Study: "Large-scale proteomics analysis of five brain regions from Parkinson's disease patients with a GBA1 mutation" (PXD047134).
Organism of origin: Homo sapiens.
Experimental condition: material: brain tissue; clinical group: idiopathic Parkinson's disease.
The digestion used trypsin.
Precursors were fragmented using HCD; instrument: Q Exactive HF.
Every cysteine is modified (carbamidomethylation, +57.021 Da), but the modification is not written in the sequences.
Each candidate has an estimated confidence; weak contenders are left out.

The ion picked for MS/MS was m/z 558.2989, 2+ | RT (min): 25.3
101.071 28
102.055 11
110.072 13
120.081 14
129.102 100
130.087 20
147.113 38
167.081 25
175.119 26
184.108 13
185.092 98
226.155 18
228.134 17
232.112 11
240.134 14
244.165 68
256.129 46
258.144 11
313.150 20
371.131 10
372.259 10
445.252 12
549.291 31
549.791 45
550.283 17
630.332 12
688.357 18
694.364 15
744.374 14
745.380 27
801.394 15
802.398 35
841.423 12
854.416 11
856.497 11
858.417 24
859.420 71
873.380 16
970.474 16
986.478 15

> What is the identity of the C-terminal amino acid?
K, that is, lysine.

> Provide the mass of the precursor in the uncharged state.
Multiplying (m/z − 1.00728) by 2 gives a neutral mass of 1114.583 Da.

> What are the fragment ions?
147.113	y1+
244.165	y2+
372.259	y3+
856.497	y7+
129.102	y1-H2O+
130.087	y1-NH3+
226.155	y2-H2O+
854.416	b7-H2O+
101.071	a1+
232.112	a2+
549.291	precursor-H2O++
549.791	precursor-NH3++
102.055	imm E

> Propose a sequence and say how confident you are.
QMQENLKPK - 99%

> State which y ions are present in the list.
y1, y2, y3 and y7.